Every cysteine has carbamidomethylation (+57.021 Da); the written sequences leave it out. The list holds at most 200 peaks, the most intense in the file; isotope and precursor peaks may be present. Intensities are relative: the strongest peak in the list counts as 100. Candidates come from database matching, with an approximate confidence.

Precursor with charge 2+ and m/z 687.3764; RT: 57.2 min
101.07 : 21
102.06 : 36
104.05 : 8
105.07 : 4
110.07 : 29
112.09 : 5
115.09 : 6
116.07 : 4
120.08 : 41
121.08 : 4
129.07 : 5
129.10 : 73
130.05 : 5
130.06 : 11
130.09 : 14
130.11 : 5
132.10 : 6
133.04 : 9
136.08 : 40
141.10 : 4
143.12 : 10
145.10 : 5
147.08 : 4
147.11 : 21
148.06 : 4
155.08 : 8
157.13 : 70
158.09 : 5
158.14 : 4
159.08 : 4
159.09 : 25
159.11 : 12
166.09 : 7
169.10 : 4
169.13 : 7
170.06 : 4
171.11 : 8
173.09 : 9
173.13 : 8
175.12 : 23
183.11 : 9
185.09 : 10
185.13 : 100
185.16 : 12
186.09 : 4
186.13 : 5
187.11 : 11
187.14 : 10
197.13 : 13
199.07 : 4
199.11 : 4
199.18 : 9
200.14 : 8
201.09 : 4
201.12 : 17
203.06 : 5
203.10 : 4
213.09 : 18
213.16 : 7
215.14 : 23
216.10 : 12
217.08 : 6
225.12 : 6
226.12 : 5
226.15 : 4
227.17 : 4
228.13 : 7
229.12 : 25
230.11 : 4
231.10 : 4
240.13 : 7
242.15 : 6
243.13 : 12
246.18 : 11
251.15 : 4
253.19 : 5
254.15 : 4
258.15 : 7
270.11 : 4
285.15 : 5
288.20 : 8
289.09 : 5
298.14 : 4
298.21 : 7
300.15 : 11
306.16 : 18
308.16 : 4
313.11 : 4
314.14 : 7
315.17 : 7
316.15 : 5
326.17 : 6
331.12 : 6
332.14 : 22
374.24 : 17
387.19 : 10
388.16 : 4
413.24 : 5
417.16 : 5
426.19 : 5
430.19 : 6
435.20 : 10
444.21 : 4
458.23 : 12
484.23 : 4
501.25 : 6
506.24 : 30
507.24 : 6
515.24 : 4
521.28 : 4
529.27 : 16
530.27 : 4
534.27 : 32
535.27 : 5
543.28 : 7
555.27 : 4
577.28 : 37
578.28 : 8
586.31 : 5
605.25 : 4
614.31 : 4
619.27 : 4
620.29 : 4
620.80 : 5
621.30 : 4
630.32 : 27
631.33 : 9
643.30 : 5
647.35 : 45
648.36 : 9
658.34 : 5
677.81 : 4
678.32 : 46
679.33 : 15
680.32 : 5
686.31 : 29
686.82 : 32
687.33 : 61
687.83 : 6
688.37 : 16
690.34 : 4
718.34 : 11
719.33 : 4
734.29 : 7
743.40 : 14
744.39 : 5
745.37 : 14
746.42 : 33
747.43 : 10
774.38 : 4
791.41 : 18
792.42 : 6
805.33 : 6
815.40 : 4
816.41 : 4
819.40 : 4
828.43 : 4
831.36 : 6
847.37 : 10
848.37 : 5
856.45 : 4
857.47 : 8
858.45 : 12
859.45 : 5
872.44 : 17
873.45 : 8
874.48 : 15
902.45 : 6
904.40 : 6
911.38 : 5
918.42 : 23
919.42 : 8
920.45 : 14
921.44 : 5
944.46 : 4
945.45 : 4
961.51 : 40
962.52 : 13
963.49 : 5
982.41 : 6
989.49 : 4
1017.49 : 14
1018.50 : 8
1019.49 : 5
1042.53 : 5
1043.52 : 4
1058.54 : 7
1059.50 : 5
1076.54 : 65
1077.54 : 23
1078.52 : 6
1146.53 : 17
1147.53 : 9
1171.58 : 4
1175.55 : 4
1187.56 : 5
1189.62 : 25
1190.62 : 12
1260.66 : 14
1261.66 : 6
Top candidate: IAIDSQVLCGAVK, confident, 99%
PTMs: only the fixed ones
Chemical formula: C59H104N16O19S
Monoisotopic mass: 1372.7384 Da
Precursor error: -0.1 ppm
Explained intensity: 35%
Bond coverage: 11 of 12
Protein: Complement C3 (C3, P01024)
Protein positions: 1093-1105
Precursor neutral mass: 1372.738 Da
Peak identities: 101.07 is immonium Q | 129.10 is y1-H2O | 130.09 is y1-NH3 | 133.04 is immonium C(cam) | 147.11 is y1 | 157.13 is a2 | 158.14 is a2 iso1 | 185.13 is b2 | 186.13 is b2 iso1 | 228.13 is internal GAV | 246.18 is y2 | 289.09 is internal CGA | 298.14 is internal IDS-H2O | 298.21 is b3 | 300.15 is internal AID | 313.11 is internal DSQ-H2O | 315.17 is internal SQV | 316.15 is internal IDS | 331.12 is internal DSQ | 374.24 is y4 | 388.16 is internal CGAV | 413.24 is b4 | 430.19 is internal DSQV | 444.21 is internal IDSQ | 501.25 is internal QVLC | 534.27 is y5 | 535.27 is y5 iso1 | 586.31 is y11-H2O++ | 630.32 is y6-NH3 | 631.33 is y6-NH3 iso1 | 647.35 is y6 | 648.36 is y6 iso1 | 746.42 is y7 | 747.43 is y7 iso1 | 874.48 is y8 | 961.51 is y9 | 1076.54 is y10 | 1077.54 is y10 iso1 | 1189.62 is y11 | 1190.62 is y11 iso1 | 1260.66 is y12 | 1261.66 is y12 iso1

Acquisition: Sample origin: Homo sapiens. Sample details: material: ejaculated spermatozoa. Fragmentation was done with HCD.